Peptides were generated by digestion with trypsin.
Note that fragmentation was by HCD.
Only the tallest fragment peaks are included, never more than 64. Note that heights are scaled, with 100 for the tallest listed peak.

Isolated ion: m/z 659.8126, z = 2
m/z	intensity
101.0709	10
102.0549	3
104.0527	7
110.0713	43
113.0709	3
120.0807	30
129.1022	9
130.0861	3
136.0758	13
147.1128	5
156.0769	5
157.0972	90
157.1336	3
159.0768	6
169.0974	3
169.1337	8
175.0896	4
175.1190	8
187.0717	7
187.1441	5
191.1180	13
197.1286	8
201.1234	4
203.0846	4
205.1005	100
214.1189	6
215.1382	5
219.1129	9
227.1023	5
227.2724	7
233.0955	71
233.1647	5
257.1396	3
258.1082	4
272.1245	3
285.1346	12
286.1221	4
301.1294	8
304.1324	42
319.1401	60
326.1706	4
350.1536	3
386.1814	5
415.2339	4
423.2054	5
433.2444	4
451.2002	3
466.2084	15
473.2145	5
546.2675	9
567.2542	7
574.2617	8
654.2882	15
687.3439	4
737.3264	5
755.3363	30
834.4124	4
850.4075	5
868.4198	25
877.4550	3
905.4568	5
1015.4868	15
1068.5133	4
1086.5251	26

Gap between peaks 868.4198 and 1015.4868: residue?
Difference 147.0670, in line with phenylalanine (F) (residue mass 147.0684).

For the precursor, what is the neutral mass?
The calculation (m/z − 1.00728) × 2 returns 1317.611 Da.

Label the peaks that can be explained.
319.14: y2 +HY
466.21: y3 +F
567.25: y4 +T
654.29: y5 +S
755.34: y6 +T
868.42: y7 +L
1015.49: y8 +F
1086.53: y9 +A
233.10: b2 +TM
304.13: b3 +A
451.20: b4 +F
301.13: y2-H2O
737.33: y6-H2O
850.41: y7-H2O
1068.51: y9-H2O
286.12: b3-H2O
205.10: a2
423.21: a4
175.09: internal-MA-CO
187.14: internal-LT-CO
191.12: internal-AF-CO
197.13: internal-LT-H2O
203.08: internal-MA
215.14: internal-LT
219.11: internal-AF
257.14: internal-FH-CO
285.13: internal-FH
350.15: internal-MAF
386.18: internal-TFH
433.24: internal-AFLT
473.21: internal-STFH
104.05: M immonium
110.07: H immonium
120.08: F immonium
136.08: Y immonium

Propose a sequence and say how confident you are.
TMAFLTSTFHY
Reliability: very high
Next best: none